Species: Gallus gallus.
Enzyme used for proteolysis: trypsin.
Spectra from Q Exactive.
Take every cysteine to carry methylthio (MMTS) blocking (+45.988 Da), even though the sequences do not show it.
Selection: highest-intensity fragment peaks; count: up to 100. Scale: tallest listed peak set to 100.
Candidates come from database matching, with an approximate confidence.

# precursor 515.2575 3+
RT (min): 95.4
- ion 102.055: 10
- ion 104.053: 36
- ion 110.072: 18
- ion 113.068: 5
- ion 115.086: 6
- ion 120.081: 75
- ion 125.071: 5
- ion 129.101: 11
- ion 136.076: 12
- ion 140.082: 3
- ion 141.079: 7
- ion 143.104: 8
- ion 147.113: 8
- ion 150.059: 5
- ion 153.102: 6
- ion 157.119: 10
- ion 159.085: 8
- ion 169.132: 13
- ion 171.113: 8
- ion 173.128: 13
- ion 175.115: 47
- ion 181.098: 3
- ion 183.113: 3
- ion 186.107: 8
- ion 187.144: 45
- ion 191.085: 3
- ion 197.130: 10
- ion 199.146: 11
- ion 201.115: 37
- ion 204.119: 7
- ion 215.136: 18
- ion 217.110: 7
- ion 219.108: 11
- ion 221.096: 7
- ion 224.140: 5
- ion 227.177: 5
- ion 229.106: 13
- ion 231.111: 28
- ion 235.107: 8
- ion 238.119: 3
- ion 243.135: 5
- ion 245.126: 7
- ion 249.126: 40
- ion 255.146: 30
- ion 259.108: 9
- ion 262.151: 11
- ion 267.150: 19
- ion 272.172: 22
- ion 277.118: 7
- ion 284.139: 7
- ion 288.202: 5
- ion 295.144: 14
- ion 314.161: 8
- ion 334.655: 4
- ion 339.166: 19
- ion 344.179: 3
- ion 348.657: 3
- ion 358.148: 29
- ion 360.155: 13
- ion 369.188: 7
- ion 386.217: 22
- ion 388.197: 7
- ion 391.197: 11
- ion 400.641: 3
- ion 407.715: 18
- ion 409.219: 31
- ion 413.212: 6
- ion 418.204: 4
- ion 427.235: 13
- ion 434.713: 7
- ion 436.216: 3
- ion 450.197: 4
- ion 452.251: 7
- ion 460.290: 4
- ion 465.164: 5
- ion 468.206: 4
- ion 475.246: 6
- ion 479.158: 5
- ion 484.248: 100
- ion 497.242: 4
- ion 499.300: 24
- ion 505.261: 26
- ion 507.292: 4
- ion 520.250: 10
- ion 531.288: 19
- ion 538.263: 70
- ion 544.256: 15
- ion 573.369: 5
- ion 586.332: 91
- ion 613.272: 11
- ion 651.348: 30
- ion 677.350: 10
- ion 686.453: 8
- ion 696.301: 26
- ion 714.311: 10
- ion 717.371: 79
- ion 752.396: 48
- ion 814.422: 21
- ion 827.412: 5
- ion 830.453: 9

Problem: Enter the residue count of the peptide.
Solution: 14 amino acid residues.

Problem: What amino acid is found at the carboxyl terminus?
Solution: R (arginine).

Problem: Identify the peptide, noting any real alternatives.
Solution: PMEPTGTLMSLNPR
How sure: near certain

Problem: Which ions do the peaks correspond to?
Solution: 272.172 = y2, 386.217 = y3, 499.300 = y4, 586.332 = y5, 717.371 = y6, 830.453 = y7, 358.148 = b3, 613.272 = b6, 714.311 = b7, 827.412 = b8, 255.146 = y2-NH3, 369.188 = y3-NH3, 696.301 = b7-H2O, 102.055 = imm(E), 104.053 = imm(M)

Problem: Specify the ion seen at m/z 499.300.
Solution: The signal at m/z 499.300 is annotated y4: the last 4 residues (LNPR), charge 1+.

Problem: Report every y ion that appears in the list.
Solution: y2, y3, y4, y5, y6 and y7.

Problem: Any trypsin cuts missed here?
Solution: Zero.

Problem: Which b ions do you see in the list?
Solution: b3, b6, b7 and b8.